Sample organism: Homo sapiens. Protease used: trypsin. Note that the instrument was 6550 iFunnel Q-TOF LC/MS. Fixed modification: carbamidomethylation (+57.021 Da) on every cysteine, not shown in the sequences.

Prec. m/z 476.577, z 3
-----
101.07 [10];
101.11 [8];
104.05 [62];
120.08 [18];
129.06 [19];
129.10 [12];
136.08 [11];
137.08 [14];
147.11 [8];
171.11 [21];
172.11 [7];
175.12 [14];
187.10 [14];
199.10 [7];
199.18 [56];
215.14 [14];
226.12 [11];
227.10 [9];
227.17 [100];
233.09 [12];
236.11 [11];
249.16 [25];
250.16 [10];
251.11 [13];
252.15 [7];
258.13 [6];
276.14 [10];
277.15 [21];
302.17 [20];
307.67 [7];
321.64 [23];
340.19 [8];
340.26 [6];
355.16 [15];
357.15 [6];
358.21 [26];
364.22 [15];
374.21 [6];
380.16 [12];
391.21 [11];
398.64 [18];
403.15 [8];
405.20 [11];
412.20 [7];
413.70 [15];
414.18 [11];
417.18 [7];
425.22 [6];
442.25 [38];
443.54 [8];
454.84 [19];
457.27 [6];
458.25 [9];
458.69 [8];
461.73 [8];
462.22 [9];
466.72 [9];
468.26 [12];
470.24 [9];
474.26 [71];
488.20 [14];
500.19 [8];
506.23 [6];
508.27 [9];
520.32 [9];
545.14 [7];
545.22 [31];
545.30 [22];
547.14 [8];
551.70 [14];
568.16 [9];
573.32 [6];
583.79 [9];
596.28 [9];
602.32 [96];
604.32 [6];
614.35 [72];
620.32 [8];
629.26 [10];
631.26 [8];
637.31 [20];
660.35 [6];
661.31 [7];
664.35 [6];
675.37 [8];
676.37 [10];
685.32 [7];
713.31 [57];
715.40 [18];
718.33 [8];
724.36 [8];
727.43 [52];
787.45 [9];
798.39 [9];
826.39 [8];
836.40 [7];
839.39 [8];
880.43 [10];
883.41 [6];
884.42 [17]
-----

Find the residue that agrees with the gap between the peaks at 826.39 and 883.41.
The peaks are 57.02 apart, matching glycine (G) with residue mass 57.02.

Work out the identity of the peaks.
{"602.32": "y6", "474.26": "y4", "104.05": "immonium M", "713.31": "b8", "442.25": "y9^2+", "545.22": "b6", "358.21": "y7^2+", "545.30": "y5", "715.40": "y7", "488.20": "b5", "175.12": "y1", "826.39": "b9", "620.32": "y13^2+", "883.41": "b10", "258.13": "a3"}

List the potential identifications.
MGPAMGPALGAGIER [almost certain, 99%]

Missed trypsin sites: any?
No missed sites.

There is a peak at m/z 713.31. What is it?
m/z: 713.31 | Ion: b8 | Description: the first 8 residues (MGPAMGPA), charge 1+